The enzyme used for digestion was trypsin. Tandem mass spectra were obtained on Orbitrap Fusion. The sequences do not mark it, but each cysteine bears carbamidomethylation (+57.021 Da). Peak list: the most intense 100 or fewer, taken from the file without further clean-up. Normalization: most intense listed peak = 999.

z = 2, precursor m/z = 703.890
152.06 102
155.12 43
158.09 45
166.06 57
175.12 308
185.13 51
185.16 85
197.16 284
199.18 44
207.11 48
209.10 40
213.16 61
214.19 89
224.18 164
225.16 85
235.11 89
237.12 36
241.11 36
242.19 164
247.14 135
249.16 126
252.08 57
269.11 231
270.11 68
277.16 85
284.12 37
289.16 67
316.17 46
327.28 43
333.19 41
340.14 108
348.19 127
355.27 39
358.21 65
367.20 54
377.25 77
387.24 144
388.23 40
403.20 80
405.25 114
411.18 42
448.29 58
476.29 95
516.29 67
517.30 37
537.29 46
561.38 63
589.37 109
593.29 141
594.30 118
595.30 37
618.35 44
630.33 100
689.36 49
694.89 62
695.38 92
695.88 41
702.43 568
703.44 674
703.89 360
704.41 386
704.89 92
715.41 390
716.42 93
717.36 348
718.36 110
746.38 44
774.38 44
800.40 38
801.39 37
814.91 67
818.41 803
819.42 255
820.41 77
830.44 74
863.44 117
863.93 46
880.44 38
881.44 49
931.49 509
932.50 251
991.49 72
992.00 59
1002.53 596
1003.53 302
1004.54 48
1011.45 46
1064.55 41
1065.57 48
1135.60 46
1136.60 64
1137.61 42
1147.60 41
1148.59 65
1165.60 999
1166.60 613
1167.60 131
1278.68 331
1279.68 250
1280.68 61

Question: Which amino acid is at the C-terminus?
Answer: It is arginine (R).

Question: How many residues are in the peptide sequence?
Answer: Length: 13 residues.

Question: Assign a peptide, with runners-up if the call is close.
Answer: KLYALTSNLNGGR
Probability correct: 99%

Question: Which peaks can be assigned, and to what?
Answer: y1+ 175.12; y3+ 289.16; y4+ 403.20; y5+ 516.29; y6+ 630.33; y7+ 717.36; y8+ 818.41; y9+ 931.49; y10+ 1002.53; y11+ 1165.60; y12+ 1278.68; b2+ 242.19; b3+ 405.25; b4+ 476.29; b5+ 589.37; y1-NH3+ 158.09; y8-H2O+ 800.40; y8-NH3+ 801.39; b2-H2O+ 224.18; b2-NH3+ 225.16; b3-H2O+ 387.24; a2+ 214.19; a3+ 377.25; a4+ 448.29; a5+ 561.38; p-H2O++ 694.89; p-NH3++ 695.38; p++ 703.89; AL internal 185.13; YA internal 235.11; LY-CO internal 249.16; LY internal 277.16; LYA internal 348.19; p-NH3++ isotope 695.88; y7+ isotope 718.36; y8+ isotope 819.42; y8+ 2nd isotope 820.41; y9+ isotope 932.50; y10+ isotope 1003.53; y10+ 2nd isotope 1004.54; y11+ isotope 1166.60; y11+ 2nd isotope 1167.60; y12+ isotope 1279.68; y12+ 2nd isotope 1280.68

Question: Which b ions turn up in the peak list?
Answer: b2, b3, b4 and b5.

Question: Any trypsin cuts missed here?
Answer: 1 in total, after K1.

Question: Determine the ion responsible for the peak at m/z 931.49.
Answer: Peak at m/z 931.49, assigned y9+: the last 9 residues (LTSNLNGGR), charge 1+.